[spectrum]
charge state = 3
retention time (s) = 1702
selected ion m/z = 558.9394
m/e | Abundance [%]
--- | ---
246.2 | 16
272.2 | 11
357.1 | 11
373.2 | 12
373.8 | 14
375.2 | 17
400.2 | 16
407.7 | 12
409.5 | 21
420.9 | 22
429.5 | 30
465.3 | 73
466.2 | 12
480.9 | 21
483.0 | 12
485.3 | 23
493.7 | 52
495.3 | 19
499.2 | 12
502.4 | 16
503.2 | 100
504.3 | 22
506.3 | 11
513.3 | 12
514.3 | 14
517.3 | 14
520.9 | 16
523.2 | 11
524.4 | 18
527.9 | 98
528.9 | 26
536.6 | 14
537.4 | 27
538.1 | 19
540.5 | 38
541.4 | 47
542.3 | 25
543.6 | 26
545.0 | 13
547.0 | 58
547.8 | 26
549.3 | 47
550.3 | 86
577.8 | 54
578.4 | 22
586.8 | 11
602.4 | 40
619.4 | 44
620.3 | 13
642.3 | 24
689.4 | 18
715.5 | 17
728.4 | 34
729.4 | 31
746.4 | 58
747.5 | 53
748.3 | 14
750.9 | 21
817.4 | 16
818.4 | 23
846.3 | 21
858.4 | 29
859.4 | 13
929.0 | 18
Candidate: NHYQVSEAGSVQEAR 0.99
Theoretical neutral mass: 1673.7758 Da
Mass error: +12.3 ppm
Share of listed intensity explained: 41%
Bonds covered: 10 of 14
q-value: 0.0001
Measured neutral mass: 1673.796 Da
Labelled peaks:
- 246.2: y2
- 272.2: b4^2
- 373.8: y7^2
- 375.2: y3
- 409.5: y8^2
- 420.9: b7-H2O^2
- 429.5: b7^2
- 465.3: b8^2
- 493.7: b9^2
- 503.2: y4
- 504.3: y4 isotope
- 517.3: y10^2
- 537.4: b10^2
- 577.8: b11-H2O^2
- 586.8: b11^2
- 602.4: y5
- 642.3: b5
- 689.4: y6
- 715.5: b13^2
- 746.4: y7
- 750.9: b14^2
- 817.4: y8
- 858.4: b7
- 859.4: b7 isotope

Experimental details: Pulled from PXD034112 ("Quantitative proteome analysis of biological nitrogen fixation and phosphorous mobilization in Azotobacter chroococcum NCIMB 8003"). Cells washed in phosphate buffer, sonicated, proteins precipitated with 2D Clean-Up kit, resuspended in urea buffer; label-free LC-MS/MS on Orbitrap Fusion. Recorded for this sample: organism: Azotobacter chroococcum; strain: NCIMB 8003; material: cells. Digestion: trypsin. Acquired on Orbitrap Fusion with CID. MS2 resolution: low (0.5 m/z tolerance).